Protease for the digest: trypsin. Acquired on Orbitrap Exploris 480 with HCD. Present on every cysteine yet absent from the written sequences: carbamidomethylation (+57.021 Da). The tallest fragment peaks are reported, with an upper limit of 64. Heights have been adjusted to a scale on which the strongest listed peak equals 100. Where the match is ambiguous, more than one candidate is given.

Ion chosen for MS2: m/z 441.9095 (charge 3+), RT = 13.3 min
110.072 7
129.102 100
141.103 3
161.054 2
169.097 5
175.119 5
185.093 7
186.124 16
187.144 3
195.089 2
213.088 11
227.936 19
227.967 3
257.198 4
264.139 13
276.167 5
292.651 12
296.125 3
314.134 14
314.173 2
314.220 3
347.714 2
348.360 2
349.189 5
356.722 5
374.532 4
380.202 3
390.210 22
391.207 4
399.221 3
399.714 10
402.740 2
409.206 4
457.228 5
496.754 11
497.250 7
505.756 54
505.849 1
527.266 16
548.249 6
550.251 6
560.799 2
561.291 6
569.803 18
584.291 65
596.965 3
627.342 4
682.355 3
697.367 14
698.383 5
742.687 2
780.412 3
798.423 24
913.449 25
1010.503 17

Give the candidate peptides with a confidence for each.
GKKPDTLGHNTR
Estimated probability: 99%
Competing matches: nothing close

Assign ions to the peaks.
110.072 -> immonium H; 169.097 -> b2-17; 175.119 -> y1; 185.093 -> internal PD-28; 186.124 -> b2; 195.089 -> internal GH; 213.088 -> internal PD; 257.198 -> internal KK; 264.139 -> y4^2+; 276.167 -> y2; 292.651 -> y5^2+; 296.125 -> internal PDT-18; 314.134 -> internal PDT; 314.173 -> b6^2+; 314.220 -> b3; 349.189 -> y6^2+; 380.202 -> y10^3+; 390.210 -> y3; 399.714 -> y7^2+; 457.228 -> y8^2+; 496.754 -> y9-18^2+; 505.756 -> y9^2+; 527.266 -> y4; 560.799 -> y10-18^2+; 561.291 -> y10-17^2+; 569.803 -> y10^2+; 584.291 -> y5; 627.342 -> b6; 798.423 -> y7; 913.449 -> y8; 1010.503 -> y9